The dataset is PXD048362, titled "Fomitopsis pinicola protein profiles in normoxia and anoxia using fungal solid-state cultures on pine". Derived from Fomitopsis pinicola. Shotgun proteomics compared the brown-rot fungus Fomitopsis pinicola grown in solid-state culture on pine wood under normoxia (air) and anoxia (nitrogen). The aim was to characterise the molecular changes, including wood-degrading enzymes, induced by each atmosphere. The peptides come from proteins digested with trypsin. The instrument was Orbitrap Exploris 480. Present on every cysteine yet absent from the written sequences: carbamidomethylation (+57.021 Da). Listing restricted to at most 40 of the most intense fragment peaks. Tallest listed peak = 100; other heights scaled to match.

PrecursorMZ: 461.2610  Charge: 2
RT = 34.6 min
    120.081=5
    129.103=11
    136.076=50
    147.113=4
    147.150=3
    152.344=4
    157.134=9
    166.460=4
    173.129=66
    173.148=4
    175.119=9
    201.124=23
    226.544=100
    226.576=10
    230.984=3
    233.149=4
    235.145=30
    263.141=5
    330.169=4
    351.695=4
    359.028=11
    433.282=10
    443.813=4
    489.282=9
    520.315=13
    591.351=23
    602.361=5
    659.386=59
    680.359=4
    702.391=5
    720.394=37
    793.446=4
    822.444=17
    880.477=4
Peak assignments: 136.076 Imm-Y | 175.119 y1 | 235.145 a2 | 263.141 b2 | 489.282 y4 | 602.361 y5 | 659.386 y6 | 822.444 y7
Rank 1: VYGLTNVR, 99%
PTMs: none
Chemical formula: C41H68N12O12
Calculated mass: 920.5080 Da
Error: -0.6 ppm
Intensity explained: 33%
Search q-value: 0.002
Order not fixed by the main ion series: T5-V7